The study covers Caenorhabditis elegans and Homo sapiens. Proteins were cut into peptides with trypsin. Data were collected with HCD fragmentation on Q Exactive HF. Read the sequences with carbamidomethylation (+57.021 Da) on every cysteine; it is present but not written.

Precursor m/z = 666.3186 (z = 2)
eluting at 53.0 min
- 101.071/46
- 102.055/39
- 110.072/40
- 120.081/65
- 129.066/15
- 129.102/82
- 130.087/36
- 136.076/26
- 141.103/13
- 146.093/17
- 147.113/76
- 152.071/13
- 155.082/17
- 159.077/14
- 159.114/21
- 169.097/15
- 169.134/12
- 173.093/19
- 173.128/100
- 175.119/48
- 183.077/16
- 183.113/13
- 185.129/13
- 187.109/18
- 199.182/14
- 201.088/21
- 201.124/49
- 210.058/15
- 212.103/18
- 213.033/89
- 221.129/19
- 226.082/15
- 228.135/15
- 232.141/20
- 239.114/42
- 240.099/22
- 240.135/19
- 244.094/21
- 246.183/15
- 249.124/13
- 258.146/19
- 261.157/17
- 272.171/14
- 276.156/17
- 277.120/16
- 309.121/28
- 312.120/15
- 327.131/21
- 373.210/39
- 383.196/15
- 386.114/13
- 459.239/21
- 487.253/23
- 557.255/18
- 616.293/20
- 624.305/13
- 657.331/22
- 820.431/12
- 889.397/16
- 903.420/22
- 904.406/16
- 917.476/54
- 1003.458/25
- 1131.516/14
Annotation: 147.113 = y1 +K | 276.156 = y2 +E | 373.210 = y3 +P | 487.253 = y4 +N | 616.293 = y5 +E | 1003.458 = y8 +NCI | 1131.516 = y9 +Q | 201.124 = b2 +SI | 129.102 = y1-H2O | 130.087 = y1-NH3 | 258.146 = y2-H2O | 557.255 = y9-H2O 2+ | 183.113 = b2-H2O | 173.128 = a2 | 101.071 = Imm-Q | 102.055 = Imm-E
Proposed peptide: SIQNCIENPEK 0.99
Chemical formula: C54H90N16O21S | Share of listed intensity explained: 37% | Cleavages seen: 7 of 10 | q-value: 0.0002 | Source protein: Armadillo repeat-containing protein 4 (CELE_Y57A10A.27, Q9U210) | Protein positions: 133-143 | Organism: Caenorhabditis elegans | Observed mass: 1330.623 Da | Order not shown by the fragments: S1-I2, N4-I6